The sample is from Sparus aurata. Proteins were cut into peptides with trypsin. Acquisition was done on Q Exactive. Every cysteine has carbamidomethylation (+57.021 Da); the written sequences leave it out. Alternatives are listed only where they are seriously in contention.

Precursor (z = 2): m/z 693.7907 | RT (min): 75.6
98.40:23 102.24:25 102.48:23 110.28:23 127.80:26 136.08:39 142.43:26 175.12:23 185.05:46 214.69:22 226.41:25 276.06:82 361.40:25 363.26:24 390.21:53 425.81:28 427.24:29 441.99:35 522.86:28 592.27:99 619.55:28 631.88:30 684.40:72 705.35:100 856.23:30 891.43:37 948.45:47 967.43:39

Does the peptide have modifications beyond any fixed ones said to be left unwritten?
Modifications to report: none.

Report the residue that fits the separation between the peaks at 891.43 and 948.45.
A gap of 57.02 fits glycine (G), residue mass 57.02.

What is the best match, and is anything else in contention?
- CDYGWLSDGSAR (0.99)

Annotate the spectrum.
175.12 (y(1)), 390.21 (y(4)), 592.27 (y(6)), 705.35 (y(7)), 891.43 (y(8)), 948.45 (y(9)), 276.06 (b(2)), 136.08 (imm Y)

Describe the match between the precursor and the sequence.
We calculate m/z 693.7908, so the error is -0.1 ppm.

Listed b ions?
b2.

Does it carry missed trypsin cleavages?
Count: 0.